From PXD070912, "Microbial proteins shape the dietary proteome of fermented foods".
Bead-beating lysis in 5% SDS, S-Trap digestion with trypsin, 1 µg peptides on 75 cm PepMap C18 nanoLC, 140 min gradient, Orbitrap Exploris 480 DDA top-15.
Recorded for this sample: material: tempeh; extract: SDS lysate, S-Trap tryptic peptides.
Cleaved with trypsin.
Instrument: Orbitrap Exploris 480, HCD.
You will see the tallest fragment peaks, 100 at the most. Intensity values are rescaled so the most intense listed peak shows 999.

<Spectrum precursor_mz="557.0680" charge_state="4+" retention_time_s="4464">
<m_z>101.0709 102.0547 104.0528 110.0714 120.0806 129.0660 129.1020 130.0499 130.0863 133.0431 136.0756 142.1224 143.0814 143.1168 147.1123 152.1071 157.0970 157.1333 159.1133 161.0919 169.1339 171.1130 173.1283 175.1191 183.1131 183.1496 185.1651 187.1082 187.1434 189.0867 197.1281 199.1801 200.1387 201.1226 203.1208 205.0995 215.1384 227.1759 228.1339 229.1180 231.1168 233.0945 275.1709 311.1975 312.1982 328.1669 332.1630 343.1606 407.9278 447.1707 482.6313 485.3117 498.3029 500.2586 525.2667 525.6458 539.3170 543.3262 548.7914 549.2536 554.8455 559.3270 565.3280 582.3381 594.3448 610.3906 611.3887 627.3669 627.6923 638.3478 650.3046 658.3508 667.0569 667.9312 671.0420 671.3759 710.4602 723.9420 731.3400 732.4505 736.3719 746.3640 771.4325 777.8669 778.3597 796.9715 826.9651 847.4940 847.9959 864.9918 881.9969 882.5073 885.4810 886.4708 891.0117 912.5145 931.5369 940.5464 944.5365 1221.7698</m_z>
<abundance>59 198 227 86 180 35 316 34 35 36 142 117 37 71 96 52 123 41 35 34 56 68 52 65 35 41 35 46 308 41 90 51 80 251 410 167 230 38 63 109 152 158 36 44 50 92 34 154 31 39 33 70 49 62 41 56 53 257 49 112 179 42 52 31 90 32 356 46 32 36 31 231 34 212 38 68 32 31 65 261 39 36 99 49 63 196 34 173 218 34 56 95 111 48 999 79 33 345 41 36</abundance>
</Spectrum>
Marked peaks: 147.1123: y1 | 275.1709: y3 | 485.3117: y5 | 710.4602: y7 | 498.3029: y9 2+ | 554.8455: y10 2+ | 1221.7698: y11 | 611.3887: y11 2+ | 407.9278: y11 3+ | 667.9312: y12 2+ | 732.4505: y13 2+ | 796.9715: y14 2+ | 847.4940: y15 2+ | 565.3280: y15 3+ | 891.0117: y16 2+ | 594.3448: y16 3+ | 940.5464: y17 2+ | 627.3669: y17 3+ | 671.0420: y18 3+ | 215.1384: b2 | 129.1020: y1-H2O | 130.0863: y1-NH3 | 200.1387: y2-H2O | 201.1226: y2-NH3 | 723.9420: y13-NH3 2+ | 881.9969: y16-H2O 2+ | 882.5073: y16-NH3 2+ | 931.5369: y17-H2O 2+ | 197.1281: b2-H2O | 328.1669: b3-H2O | 187.1434: a2 | 101.0709: int GA-CO | 129.0660: int GA | 143.1168: int LG-CO | 159.1133: int VS-CO | 161.0919: int ST-CO | 171.1130: int LG | 187.1082: int VS | 189.0867: int ST | 199.1801: int IL-CO | 203.1208: int MV-CO | 205.0995: int TM-CO | 227.1759: int IL | 231.1168: int MV | 233.0945: int TM | 332.1630: int TMV | 447.1707: int STEE | 102.0547: immonium E | 104.0528: immonium M | 671.3759: y18 3+ isotope | 847.9959: y15 2+ isotope
Candidate: LTMVSTEEILLERPKPLGAK
Estimated probability: 0.99
PTMs: none
Calculated mass: 2224.2501 Da
Mass error: -3.2 ppm
Intensity explained: 68%
Bond coverage: 14 of 19
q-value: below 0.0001
Order taken from the database: L1-T2, E12-R13, P14-K15, P16-L17, G18-A19